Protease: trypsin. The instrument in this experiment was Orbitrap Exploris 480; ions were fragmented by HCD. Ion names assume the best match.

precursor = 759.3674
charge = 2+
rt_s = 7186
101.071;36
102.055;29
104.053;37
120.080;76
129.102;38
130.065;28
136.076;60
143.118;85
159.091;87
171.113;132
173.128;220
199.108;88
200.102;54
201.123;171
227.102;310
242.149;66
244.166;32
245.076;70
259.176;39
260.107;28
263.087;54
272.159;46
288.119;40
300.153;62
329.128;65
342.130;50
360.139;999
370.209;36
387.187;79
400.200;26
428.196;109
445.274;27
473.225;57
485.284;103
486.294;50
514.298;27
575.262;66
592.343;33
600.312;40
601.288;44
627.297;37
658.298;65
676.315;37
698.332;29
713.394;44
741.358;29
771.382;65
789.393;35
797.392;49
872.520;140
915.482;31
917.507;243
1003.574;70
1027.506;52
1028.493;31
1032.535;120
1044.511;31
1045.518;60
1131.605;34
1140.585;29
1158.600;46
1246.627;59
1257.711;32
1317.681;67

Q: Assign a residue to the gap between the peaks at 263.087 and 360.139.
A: Difference 97.052, in line with proline (P) (residue mass 97.053).

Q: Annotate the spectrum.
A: 360.139 = y3, 171.113 = b2, 428.196 = PC(cam)AV internal, 143.118 = a2, 120.080 = imm. F, 245.076 = y2-H2O, 242.149 = b3, 575.262 = PC(cam)AVF internal, 329.128 = PC(cam)A internal, 1045.518 = b10, 473.225 = y4, 263.087 = y2, 1027.506 = b10-H2O, 342.130 = y3-H2O, 797.392 = b8, 1158.600 = b11, 676.315 = PC(cam)AVFT internal, 627.297 = b6, 370.209 = b4, 101.071 = imm. Q, 1028.493 = b10-NH3, 102.055 = imm. E, 1140.585 = b11-H2O, 698.332 = b7

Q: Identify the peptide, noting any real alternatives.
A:
- GIAQPC(cam)AVFTLPED 99%